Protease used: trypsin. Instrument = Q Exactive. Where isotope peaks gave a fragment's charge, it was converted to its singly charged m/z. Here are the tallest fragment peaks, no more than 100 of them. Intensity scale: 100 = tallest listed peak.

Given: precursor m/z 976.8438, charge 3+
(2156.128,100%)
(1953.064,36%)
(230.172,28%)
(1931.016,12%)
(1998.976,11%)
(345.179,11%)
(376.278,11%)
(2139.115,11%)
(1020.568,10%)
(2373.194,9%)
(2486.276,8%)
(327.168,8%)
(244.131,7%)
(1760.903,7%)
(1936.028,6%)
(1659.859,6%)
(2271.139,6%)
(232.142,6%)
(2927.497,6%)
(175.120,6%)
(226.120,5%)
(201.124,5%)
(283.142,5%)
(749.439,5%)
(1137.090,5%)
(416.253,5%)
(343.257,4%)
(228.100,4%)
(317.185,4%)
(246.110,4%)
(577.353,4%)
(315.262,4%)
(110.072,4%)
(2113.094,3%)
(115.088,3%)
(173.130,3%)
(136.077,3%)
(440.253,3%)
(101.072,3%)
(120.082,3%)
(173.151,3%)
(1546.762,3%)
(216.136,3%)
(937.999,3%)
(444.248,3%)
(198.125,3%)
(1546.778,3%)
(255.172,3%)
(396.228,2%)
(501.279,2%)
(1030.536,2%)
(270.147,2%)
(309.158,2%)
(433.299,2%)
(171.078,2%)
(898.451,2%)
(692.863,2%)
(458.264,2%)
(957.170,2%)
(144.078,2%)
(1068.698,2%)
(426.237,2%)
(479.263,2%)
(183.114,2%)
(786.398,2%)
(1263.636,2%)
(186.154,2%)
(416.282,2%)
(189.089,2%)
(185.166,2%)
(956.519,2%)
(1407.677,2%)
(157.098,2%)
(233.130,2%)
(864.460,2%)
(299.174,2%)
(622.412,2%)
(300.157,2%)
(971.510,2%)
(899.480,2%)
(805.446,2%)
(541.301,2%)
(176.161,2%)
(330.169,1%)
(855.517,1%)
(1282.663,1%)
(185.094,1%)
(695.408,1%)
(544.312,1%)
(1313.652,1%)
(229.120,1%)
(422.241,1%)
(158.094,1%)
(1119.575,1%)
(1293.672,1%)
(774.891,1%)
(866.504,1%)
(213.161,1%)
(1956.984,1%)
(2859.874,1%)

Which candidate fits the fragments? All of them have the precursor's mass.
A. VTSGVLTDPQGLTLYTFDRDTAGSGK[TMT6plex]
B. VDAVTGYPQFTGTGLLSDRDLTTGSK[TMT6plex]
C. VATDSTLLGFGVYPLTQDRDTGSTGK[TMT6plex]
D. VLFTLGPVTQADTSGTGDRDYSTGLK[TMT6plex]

Answer: A
Matched ions (b and y): 15 for A, 1 for B, 3 for C and 3 for D.

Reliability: high
Marked peaks: {"y18": 2156.13, "cleaved tag": 230.17, "y16": 1931.02, "b4": 345.18, "y1": 376.28, "y18-NH3": 2139.12, "y8": 1020.57, "b4-H2O": 327.17, "internal-SGV": 244.13, "y14": 1760.90, "y13": 1659.86, "y19": 2271.14, "internal-PQ": 226.12, "b2": 201.12, "internal-PQG": 283.14, "y6": 749.44, "a5": 416.25, "internal-TSG-H2O": 228.10, "a4": 317.19, "internal-TSG": 246.11, "y4": 577.35, "a2": 173.13, "Y immonium": 136.08, "Q immonium": 101.07, "F immonium": 120.08, "b5": 444.25, "internal-PQ-CO": 198.13, "internal-PQGL": 396.23, "b3-H2O": 270.15, "y2": 433.30, "internal-TS-H2O": 171.08, "b5-H2O": 426.24, "b2-H2O": 183.11, "internal-TS": 189.09, "internal-VL-CO": 185.17, "internal-GV": 157.10, "y7": 864.46, "internal-QGL": 299.17, "internal-LTD": 330.17, "y10": 1282.66, "internal-VL": 213.16}